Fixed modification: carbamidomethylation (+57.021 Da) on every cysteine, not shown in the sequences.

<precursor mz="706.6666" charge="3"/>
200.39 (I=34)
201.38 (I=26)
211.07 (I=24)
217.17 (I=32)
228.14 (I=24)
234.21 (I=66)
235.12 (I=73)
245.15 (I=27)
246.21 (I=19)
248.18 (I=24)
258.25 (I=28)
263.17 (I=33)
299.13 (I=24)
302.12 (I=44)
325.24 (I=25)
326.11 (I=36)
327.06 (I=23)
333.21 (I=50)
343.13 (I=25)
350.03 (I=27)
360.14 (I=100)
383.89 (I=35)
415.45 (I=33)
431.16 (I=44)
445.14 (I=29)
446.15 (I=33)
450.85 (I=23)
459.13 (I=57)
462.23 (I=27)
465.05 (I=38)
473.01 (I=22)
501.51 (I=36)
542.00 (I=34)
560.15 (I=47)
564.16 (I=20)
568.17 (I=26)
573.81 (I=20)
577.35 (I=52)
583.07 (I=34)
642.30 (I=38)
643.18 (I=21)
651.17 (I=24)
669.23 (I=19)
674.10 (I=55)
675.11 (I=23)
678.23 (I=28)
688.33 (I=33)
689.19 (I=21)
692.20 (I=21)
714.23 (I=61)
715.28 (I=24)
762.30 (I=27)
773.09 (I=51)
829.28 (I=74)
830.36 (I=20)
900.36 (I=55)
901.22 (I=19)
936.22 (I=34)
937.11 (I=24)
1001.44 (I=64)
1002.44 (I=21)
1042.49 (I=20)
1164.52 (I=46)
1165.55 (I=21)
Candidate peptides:
  QVDFSDVYYTAN[Deamidated]HMIVSK, probability 90%
Modifications: deamidation on N12; Precursor mass error: +0.2 ppm; Intensity explained: 39%; Cleavages seen: 11 of 17; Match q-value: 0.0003; Protein match: Arginine-binding extracellular protein ArtP (artP, P54535); Residues: 107-124; Species: Bacillus subtilis; Neutral mass: 2116.978 Da; Residues whose order the peaks leave open: Q1-V2, F4-D6, V7-Y8, N12-H13, S17-K18
Marked peaks:
234.21,y2 +SK
333.21,y3 +V
446.15,y4 +I
577.35,y5 +M
829.28,y7 +N[Deamidated]H
900.36,y8 +A
450.85,y8++
1001.44,y9 +T
501.51,y9++
1164.52,y10 +Y
583.07,y10++
228.14,b2 +QV
343.13,b3 +D
692.20,b6 +FSD
573.81,y10-H2O++
211.07,b2-NH3
325.24,b3-H2O
462.23,a4
714.23,y6 or y12++
762.30,b13-H2O++ or y13-H2O++
830.36,y7 iso1
901.22,y8 iso1
1002.44,y9 iso1
1165.55,y10 iso1

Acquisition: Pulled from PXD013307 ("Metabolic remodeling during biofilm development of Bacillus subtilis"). In terms of species, the sample is from Bacillus subtilis subsp. subtilis NCIB 3610 = ATCC 6051 = DSM 10. Recorded for this sample: strain: NCIB 3610; material: pellicle biofilm cells; time: 32 h. Enzyme used for proteolysis: trypsin. Dissociation method: HCD. Low-resolution MS/MS; allow 0.5 m/z on fragment masses.